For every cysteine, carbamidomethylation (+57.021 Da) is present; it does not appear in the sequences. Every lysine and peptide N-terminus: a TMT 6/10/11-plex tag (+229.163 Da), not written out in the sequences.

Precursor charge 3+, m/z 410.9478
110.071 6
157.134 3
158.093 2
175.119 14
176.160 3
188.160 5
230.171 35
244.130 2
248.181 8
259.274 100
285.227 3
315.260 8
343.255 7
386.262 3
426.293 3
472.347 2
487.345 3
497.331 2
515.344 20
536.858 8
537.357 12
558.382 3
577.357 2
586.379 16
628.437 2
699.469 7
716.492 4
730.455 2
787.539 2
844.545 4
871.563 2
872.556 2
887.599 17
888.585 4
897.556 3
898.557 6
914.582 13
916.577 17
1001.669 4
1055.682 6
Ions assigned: 175.12 [y1 +R]; 716.49 [y4 +AIK]; 787.54 [y5 +A]; 888.59 [y6 +T]; 343.26 [b1 +L]; 515.34 [b3 +TA]; 586.38 [b4 +A]; 699.47 [b5 +I]; 158.09 [y1-NH3]; 628.44 [y3-NH3]; 871.56 [y6-NH3]; 426.29 [b2-H2O]; 497.33 [b3-H2O]; 315.26 [a1]; 487.35 [a3]; 558.38 [a4]; 244.13 [internal TAA]; 230.17 [intact tag]
Top hit: LTAAIKR (prob. 99%)
Modifications: only the fixed ones
Theoretical neutral mass: 1229.8225 Da
Precursor error: -0.8 ppm
Share of listed intensity explained: 37%
Bond coverage: 6 of 6
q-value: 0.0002
Protein match: Small ribosomal subunit protein bS18 (rpsR, P21475)
Organism: Bacillus subtilis
Observed mass: 1229.822 Da
Residues whose order the peaks leave open: none

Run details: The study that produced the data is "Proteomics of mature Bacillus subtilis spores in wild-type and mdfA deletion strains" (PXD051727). Sampled organism(s): Bacillus subtilis PY79. Sample details: strain: PY79; material: mature spores; extract: high pH reversed-phase peptide fraction; fraction: 8. Protease for the digest: trypsin. Instrument for these spectra: Orbitrap Fusion.